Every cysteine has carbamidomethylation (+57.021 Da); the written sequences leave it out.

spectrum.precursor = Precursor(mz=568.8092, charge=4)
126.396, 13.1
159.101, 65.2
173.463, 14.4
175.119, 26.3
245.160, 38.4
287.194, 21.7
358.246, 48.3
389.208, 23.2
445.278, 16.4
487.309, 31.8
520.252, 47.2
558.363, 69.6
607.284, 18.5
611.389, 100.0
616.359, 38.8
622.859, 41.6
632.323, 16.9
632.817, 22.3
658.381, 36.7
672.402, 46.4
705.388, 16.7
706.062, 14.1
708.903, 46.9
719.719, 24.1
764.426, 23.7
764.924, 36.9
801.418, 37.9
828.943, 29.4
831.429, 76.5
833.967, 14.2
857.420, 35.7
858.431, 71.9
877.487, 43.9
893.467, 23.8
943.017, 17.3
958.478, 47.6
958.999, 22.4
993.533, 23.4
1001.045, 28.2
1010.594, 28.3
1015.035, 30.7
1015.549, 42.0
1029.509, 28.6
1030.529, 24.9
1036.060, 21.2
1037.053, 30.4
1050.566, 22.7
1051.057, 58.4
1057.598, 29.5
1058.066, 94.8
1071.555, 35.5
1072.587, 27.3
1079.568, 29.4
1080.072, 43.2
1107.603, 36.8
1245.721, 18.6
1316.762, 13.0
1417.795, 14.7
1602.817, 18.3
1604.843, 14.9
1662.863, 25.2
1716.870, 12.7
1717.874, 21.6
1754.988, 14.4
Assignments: {"175.119": "y1 +R", "159.101": "z1 +R", "389.208": "z3 +MV", "520.252": "z4 +M", "607.284": "z5 +S", "857.420": "z7 +LH", "958.478": "z8 +T", "1029.509": "z9 +A", "632.323": "z11++ +HP", "801.418": "z14++ +IPQ", "858.431": "z15++ +N", "1015.035": "z18++ +ISI", "1050.566": "z19++ +A", "719.719": "z20+++ +G", "245.160": "c3 +VGA", "358.246": "c4 +I", "445.278": "c5 +S", "558.363": "c6 +I", "672.402": "c7 +N", "1010.594": "c10 +IPQ", "622.859": "c12++ +HP", "658.381": "c13++ +A", "708.903": "c14++ +T", "833.967": "c16++ +LH", "877.487": "c17++ +S", "943.017": "c18++ +M", "1058.066": "c20++ +MV", "1716.870": "z15+H", "1717.874": "z15+H iso1"}
Proposed peptide: VGAISINIPQHPATLHSMMVR
How sure: 0.99
Other candidates: none found
Chemical formula: C99H166N30O27S2 | Error: +4.3 ppm | Intensity explained: 51% | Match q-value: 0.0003 | Neutral mass: 2271.208 Da

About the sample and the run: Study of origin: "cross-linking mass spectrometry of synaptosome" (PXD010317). Source species: Mus musculus. Sample conditions: run type: fraction series; strain: C57BL/6; material: cerebellum; extract: synaptosome fraction; treatment: DSSO cross-linking; fraction: SCX fraction 18. The digestion used trypsin. How were the spectra acquired? On LTQ Orbitrap Elite, using ETD.